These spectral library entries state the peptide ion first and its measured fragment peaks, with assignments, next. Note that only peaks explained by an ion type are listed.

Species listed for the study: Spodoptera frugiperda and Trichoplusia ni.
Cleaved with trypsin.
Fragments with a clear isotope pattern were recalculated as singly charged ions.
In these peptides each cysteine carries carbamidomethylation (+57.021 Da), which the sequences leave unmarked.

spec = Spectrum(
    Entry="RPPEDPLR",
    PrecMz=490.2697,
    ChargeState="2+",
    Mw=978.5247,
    masses=np.array([157.109, 158.092, 175.119, 346.674, 368.231, 385.256, 439.183, 480.260, 481.262, 578.259, 595.284, 726.379, 777.425, 805.421, 823.432, 979.533]),
    heights=np.array([5, 1, 13, 1, 1, 48, 2, 2, 4, 6, 45, 2, 2, 5, 15, 100]),
    ion=["y1-H2O", "y1-NH3", "y1", "b6 2+", "y3-NH3", "y3", "internal PPED", "b4", "p-H2O 2+", "b5-NH3", "b5", "y6", "a7", "b7", "y7", "p"]
)
Chance of being right: 99%